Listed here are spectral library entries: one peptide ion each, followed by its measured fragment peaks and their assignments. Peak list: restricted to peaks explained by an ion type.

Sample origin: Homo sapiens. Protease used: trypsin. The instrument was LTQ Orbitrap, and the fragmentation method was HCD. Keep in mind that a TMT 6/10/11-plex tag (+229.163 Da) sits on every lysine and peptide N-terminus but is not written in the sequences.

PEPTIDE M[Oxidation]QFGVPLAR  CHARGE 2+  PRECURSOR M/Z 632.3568
112.09,7 imm. R-NH3
120.08,8 imm. F
158.09,10 y1-NH3
175.12,44 y1
229.13,7 y2-NH3
230.17,100 intact tag
246.16,4 y2
377.21,5 b1
439.27,16 y4-NH3
441.27,9 b2-CH4SO
456.29,11 y4
588.34,5 b3-CH4SO
600.36,96 prec-CH4SO++
612.38,8 y6
645.36,30 b4-CH4SO
709.36,4 b4
744.42,25 b5-CH4SO
759.45,7 y7
808.42,8 b5
870.48,5 y8-NH3
887.51,13 y8
954.56,5 b7-CH4SO
Est. probability: 0.99

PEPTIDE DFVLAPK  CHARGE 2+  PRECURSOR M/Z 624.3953
120.08,5 imm. F
230.17,100 intact tag
345.20,12 b1
376.28,40 y1
464.27,3 a2
473.33,17 y2
492.27,8 b2
544.37,4 y3
563.34,2 a3
591.34,8 b3
657.45,2 y4
676.42,3 a4
704.42,7 b4
775.46,5 b5
872.51,11 b6
Est. probability: 0.99

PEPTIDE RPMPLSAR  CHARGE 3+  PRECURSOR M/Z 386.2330
112.09,21 imm. R-NH3
158.09,16 y1-NH3
175.12,64 y1
193.64,8 b1++
229.13,8 y2-NH3
230.17,100 intact tag
233.65,12 b2-NH3++
272.17,9 y5++
298.18,6 int. PLS
307.69,9 b3++
316.16,8 y3-NH3
333.19,25 y3
356.21,11 b4++
412.76,11 b5++
446.27,18 y4
456.27,15 b6++
466.30,8 b2-NH3
526.30,5 y5-NH3
543.33,50 y5
597.34,25 b3-NH3
771.42,16 y7
Est. probability: 0.99

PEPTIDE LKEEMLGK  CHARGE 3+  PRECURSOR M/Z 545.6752
230.17,100 intact tag
315.26,11 a1
343.25,13 b1
350.76,5 b2++
376.28,23 y1
415.28,13 b3++
433.30,33 y2
479.80,35 b4++
601.86,6 b6++
646.89,10 y7++
677.42,16 y4
806.47,7 y5
935.51,9 y6
958.60,7 b4
1089.64,5 b5
Est. probability: 0.99

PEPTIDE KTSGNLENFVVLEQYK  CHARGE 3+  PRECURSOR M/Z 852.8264
120.08,13 imm. F
136.08,5 imm. Y
230.17,44 intact tag
243.13,3 int. LE
262.12,6 int. NF
371.19,4 int. LEQ
376.28,29 y1
473.79,21 b5++
530.33,15 b6++
539.34,26 y2
586.34,4 b7-NH3++
587.43,4 b1
594.85,55 b7++
643.37,7 b8-NH3++
650.37,10 y3-NH3
651.87,100 b8++
667.40,15 y3
725.41,33 b9++
774.94,11 b10++
778.43,9 y4-H2O
796.44,23 y4
909.52,20 y5
1008.59,21 y6
1107.65,5 y7
1188.70,5 b7
1302.75,10 b8
Est. probability: 0.99

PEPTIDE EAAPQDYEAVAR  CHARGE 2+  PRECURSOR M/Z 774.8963
112.09,11 imm. R-NH3
136.08,25 imm. Y
158.09,9 y1-NH3
175.12,58 y1
226.12,7 int. PQ
229.13,10 y2-NH3
230.17,100 intact tag
246.16,9 y2
293.11,7 int. YE
331.22,24 a1
341.15,26 int. PQD
359.21,51 b1
402.26,9 a2
416.26,25 y4
430.25,49 b2
473.29,16 a3
501.29,59 b3
504.21,13 int. PQDY
704.29,11 int. PQDYEA
708.37,55 y6
726.40,13 b5
823.40,7 y7
841.42,41 b6
1004.48,9 b7
1048.51,33 y9
1119.55,10 y10
1190.58,16 y11
1204.56,9 b9
Est. probability: 0.99